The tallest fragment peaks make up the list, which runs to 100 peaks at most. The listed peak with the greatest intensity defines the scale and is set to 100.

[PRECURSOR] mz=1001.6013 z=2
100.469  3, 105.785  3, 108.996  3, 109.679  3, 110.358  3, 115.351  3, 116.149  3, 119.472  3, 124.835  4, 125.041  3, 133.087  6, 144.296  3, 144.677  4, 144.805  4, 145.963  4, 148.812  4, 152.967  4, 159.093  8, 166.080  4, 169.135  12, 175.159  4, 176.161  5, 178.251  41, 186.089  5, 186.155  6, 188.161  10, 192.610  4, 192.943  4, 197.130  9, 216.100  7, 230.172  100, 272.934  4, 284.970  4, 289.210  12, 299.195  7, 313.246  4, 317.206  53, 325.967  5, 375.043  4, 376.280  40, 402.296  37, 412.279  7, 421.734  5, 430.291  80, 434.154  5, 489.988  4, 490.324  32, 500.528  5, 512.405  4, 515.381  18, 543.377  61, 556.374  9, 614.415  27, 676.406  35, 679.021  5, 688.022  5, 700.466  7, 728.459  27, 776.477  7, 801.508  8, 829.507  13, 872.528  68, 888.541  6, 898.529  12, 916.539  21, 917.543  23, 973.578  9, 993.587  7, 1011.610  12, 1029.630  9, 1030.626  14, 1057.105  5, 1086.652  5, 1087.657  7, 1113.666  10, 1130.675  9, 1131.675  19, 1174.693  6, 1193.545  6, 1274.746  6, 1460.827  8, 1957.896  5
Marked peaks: 376.280 is y1, 490.324 is y2, 676.406 is y3, 872.528 is y5, 973.578 is y6, 1274.746 is y9, 317.206 is b1, 430.291 is b2, 543.377 is b3, 614.415 is b4, 728.459 is b5, 829.507 is b6, 916.539 is b7, 1029.630 is b8, 1130.675 is b9, 412.279 is b2-18, 898.529 is b7-18, 1011.610 is b8-18, 289.210 is a1, 402.296 is a2, 515.381 is a3, 700.466 is a5, 801.508 is a6, 888.541 is a7, 169.135 is PV-28 internal, 186.089 is AN internal, 197.130 is PV internal, 216.100 is NT internal, 159.093 is imm W, 230.172 is whole tag, 917.543 is b7 iso1
Matches: {"[TMT6plex]-SLIANTSLTPVWNK[TMT6plex]": "99%"}
Monoisotopic mass: 2001.1665 Da | Error: +10.8 ppm | Intensity explained: 72% | Cleavages seen: 12 of 13 | Species: Desulfitobacterium hafniense | Specificity: one end was not made by the enzyme

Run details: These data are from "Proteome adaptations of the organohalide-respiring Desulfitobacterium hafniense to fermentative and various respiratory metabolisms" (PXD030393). Species of origin: Desulfitobacterium hafniense DCB-2. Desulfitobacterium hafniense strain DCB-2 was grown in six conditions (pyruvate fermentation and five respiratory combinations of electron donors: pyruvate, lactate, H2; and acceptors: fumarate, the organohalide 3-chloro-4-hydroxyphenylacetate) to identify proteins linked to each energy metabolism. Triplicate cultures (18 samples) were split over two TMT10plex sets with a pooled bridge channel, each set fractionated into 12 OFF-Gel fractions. The sample: strain: DCB-2; material: cells; extract: OFF-Gel peptide fraction; fraction: 12. The digestion used trypsin. These are HCD spectra acquired on Orbitrap Fusion Lumos.